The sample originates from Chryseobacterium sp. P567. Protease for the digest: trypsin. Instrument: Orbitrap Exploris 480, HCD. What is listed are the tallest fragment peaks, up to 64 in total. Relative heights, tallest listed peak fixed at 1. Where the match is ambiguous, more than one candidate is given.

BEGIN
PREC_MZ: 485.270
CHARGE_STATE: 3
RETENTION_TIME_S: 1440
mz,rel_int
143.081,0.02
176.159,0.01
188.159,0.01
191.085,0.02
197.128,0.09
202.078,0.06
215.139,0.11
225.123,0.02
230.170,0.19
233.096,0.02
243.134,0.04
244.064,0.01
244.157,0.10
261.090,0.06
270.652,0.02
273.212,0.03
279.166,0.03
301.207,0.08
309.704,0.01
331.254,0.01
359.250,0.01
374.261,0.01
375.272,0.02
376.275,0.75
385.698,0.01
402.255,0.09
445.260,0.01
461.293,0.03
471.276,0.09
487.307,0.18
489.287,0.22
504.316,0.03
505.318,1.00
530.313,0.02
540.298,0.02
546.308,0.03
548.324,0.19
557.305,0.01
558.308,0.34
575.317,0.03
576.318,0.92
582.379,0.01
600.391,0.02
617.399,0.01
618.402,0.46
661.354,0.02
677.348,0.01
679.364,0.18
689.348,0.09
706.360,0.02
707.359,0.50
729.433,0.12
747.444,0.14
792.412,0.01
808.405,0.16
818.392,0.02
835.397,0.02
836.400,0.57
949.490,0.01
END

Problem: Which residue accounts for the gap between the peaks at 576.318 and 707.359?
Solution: The interval measures 131.041 and matches methionine (M), residue mass 131.040.

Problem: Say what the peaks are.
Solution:
y1: 376.275
y2: 505.318
y3: 618.402
y3(2+): 309.704
y4: 747.444
b1: 301.207
b2: 402.255
b3: 489.287
b4: 576.318
b5: 707.359
b6: 836.400
b7: 949.490
y1-17: 359.250
y2-18: 487.307
y2-18(2+): 244.157
y3-18: 600.391
y4-18: 729.433
b3-18: 471.276
b4-18: 558.308
b5-18: 689.348
b6-18: 818.392
a1: 273.212
a2: 374.261
a3: 461.293
a4: 548.324
a5: 679.364
a6: 808.405
int. EL-28: 215.139
int. EL-18: 225.123
int. ME-28: 233.096
int. EL: 243.134
int. ME: 261.090
intact tag: 230.170

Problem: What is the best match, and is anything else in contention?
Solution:
* [TMT6plex]-ATSSMELEK[TMT6plex]: 99%

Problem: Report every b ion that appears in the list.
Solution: b1, b2, b3, b4, b5, b6 and b7.

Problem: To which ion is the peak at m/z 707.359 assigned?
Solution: mz=707.359; ion=b5; description=the first 5 residues (ATSSM), charge 1+